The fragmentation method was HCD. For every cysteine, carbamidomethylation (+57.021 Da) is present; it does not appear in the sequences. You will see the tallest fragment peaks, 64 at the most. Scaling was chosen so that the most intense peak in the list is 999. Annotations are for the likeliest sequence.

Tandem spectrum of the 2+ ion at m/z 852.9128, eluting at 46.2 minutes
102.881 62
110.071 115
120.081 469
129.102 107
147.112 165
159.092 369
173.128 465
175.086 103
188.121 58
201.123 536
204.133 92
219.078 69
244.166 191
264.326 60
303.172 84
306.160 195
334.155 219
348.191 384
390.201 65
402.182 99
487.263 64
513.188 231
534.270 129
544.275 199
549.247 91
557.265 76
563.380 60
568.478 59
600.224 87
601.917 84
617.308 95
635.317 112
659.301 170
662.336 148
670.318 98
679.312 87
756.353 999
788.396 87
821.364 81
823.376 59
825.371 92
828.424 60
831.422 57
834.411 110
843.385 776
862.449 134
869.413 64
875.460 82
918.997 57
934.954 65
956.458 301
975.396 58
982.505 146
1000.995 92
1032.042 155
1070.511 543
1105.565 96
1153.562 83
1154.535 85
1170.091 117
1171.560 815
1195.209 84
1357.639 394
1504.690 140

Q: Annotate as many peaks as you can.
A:
y1 +K 147.112
y2 +P 244.166
y6 544.275
y7 +N(deam) 659.301
y8 +P 756.353
y9 +S 843.385
y10 +L 956.458
y11 +N 1070.511
y12 +T 1171.560
y13 +W 1357.639
y14 +F 1504.690
b2 +SI 201.123
b3 +F 348.191
b4 +W 534.270
b5 +T 635.317
b7 +NL 862.449
y1-18 129.102
y9-18 825.371
y12-18 1153.562
y12-17 1154.535
y13-18^2+ 670.318
b5-18 617.308
a2 173.128
internal FW-28 306.160
internal FW 334.155
internal FWTN 549.247
F immonium 120.081
W immonium 159.092

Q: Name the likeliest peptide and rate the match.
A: SIFWTNLSPN(deam)GGGEPK - 0.99

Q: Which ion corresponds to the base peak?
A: The m/z 756.353 peak is y8, meaning the last 8 residues (PNGGGEPK), charge 1+.

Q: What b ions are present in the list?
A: b2, b3, b4, b5 and b7.

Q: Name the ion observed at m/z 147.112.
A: The peak at m/z 147.112 is the ion y1, which here means the last residue (K), charge 1+.